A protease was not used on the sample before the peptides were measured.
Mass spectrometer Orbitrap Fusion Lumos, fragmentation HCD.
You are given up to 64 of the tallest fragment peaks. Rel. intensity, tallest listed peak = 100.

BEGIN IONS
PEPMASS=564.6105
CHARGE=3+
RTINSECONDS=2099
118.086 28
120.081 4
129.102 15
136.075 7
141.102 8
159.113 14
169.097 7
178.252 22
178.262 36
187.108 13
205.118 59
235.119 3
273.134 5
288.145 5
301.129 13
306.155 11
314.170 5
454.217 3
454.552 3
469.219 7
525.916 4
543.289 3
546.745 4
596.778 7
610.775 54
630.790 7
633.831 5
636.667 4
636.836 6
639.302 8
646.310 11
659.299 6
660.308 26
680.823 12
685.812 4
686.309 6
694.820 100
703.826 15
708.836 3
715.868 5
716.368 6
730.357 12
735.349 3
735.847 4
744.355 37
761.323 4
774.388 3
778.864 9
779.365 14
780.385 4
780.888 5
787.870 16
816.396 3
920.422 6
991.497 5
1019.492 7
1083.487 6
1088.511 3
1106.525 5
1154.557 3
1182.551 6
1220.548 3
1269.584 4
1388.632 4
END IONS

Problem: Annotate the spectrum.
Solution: 118.086 (y1+), 205.118 (y2+), 169.097 (b2+), 306.155 (b3+), 469.219 (b4+), 761.323 (b6+), 630.790 (b11++), 1388.632 (b12+), 694.820 (b12++), 744.355 (b13++), 787.870 (b14++), 187.108 (y2-H2O+), 288.145 (b3-H2O+), 685.812 (b12-H2O++), 686.309 (b12-NH3++), 735.349 (b13-H2O++), 735.847 (b13-NH3++), 778.864 (b14-H2O++), 141.102 (a2+), 235.119 (internal-PH), 273.134 (internal-HY-CO), 301.129 (internal-HY), 136.075 (immonium Y), 779.365 (b14-H2O++ M+1)

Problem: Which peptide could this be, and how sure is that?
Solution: APHYYEQTRGGQVSV (prob. 99%)

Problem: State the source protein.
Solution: Integrin alpha-D (ITGAD, Q13349), residues 479 to 493; the same sequence is also encoded elsewhere (other genes: 2).

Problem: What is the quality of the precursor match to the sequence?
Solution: The expected m/z is 564.6094, making the error +2.0 ppm.

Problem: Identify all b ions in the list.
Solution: b2, b3, b4, b6, b11, b12, b13 and b14.